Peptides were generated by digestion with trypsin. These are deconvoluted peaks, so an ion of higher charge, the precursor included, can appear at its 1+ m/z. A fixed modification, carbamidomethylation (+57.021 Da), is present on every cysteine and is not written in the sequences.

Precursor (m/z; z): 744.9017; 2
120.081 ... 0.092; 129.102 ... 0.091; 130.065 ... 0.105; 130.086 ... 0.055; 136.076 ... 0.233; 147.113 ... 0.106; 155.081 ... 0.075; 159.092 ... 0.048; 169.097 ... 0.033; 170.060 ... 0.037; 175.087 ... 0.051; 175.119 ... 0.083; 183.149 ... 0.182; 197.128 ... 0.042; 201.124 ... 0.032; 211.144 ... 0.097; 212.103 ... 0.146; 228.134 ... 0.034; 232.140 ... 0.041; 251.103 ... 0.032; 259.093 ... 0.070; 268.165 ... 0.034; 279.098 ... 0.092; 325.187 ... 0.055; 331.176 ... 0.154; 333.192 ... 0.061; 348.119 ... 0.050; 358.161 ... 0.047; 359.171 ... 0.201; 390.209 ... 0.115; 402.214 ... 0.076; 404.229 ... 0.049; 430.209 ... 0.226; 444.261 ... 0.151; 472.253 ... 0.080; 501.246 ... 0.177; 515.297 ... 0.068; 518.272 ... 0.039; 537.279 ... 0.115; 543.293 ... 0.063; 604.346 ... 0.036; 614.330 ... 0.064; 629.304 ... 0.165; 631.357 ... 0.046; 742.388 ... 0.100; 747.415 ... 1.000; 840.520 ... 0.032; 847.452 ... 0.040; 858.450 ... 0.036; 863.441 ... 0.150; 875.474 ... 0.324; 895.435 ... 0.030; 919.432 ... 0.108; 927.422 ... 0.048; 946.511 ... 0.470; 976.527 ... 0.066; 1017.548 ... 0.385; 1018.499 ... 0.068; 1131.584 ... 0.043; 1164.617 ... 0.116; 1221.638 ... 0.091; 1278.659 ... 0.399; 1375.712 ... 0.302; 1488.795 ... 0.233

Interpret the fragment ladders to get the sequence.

The precursor at m/z 744.9017, charge 2+, has a neutral mass of 1487.789 Da.

y series, read from the C-terminus, beginning at water plus a proton (19.018):
y1 175.119: +156.101 = R
y2 232.140: +57.021 = G
y3 333.192: +101.052 = T
y4 390.209: +57.017 = G
y5 537.279: +147.070 = F
y7 747.415: +210.136 = a gap consistent with L/I + P
y8 875.474: +128.059 = Q
y9 946.511: +71.037 = A
y10 1017.548: +71.037 = A
y11 1164.617: +147.069 = F
y12 1221.638: +57.021 = G
y13 1278.659: +57.021 = G
y14 1375.712: +97.053 = P
Interval from the last y ion to the full peptide (MH+): 113.08 = L/I

The b-ion series, read from the N-terminus, with a start of 1.007 (one proton):
b2 211.144: +210.137 = a gap consistent with L/I + P
b3 268.165: +57.021 = G
b4 325.187: +57.022 = G
b5 472.253: +147.066 = F
b6 543.293: +71.040 = A
b7 614.330: +71.037 = A
b8 742.388: +128.058 = Q

Reading, N- to C-terminus: LPGGFAAQ[gap 210.136]FGTGR (unresolved stretches are given as masses). L is written for L/I.

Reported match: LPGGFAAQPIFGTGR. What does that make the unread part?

210.136: PI, 210.137 by calculation
The whole peptide comes to 1487.788 Da, against 1487.789 measured.

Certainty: high, 99%
Fragment ions: {"120.081": "F immonium", "155.081": "internal PG", "175.119": "y1", "183.149": "a2", "211.144": "b2", "212.103": "internal PGG", "232.140": "y2", "268.165": "b3", "325.187": "b4", "333.192": "y3", "359.171": "internal PGGF", "390.209": "y4", "430.209": "internal PGGFA", "444.261": "a5", "472.253": "b5", "501.246": "internal PGGFAA", "515.297": "a6", "537.279": "y5", "543.293": "b6", "614.330": "b7", "742.388": "b8", "747.415": "y7", "858.450": "y8-NH3", "875.474": "y8", "946.511": "y9", "1017.548": "y10", "1164.617": "y11", "1221.638": "y12", "1278.659": "y13", "1375.712": "y14", "1488.795": "precursor"}